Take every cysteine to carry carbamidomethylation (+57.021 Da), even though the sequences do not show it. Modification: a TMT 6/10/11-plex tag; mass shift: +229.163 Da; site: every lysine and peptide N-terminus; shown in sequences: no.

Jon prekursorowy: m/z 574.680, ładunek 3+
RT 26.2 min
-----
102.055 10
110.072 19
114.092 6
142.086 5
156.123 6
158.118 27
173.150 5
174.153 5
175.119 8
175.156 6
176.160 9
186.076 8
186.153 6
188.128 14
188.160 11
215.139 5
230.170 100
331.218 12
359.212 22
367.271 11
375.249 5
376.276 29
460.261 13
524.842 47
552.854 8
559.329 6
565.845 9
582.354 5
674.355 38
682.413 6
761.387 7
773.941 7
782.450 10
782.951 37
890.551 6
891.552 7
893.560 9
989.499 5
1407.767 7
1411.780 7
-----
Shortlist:
1. ETVDSVEKK, probability 0.99
Elemental formula: C67[13C]12H135N14[15N]3O24 | Calculated mass: 1721.0180 Da | Cleavages seen: 7 of 8 | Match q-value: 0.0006 | From protein: Laminin subunit beta-1 (Lamb1, P02469) | Residues: 1218-1226 | Residues whose order the peaks leave open: V6-E7
Matched peaks: 376.276 is y1 | 367.271 is y2(2+) | 524.842 is y5(2+) | 582.354 is y6(2+) | 682.413 is y8(2+) | 359.212 is b1 | 460.261 is b2 | 559.329 is b3 | 674.355 is b4 | 761.387 is b5 | 989.499 is b7 | 331.218 is a1 | 102.055 is imm(E) | 230.170 is intact tag

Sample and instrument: This sample is of Mus musculus origin. Sample details: strain: C57BL/6 background; material: tibialis anterior muscle; health: mixed: healthy and Duchenne muscular dystrophy models; multiplexed genotypes: wild type, mdx, mdx52 (3 mice each); fraction: IEF fraction 58. Protease: trypsin. Instrument: Q Exactive, HCD.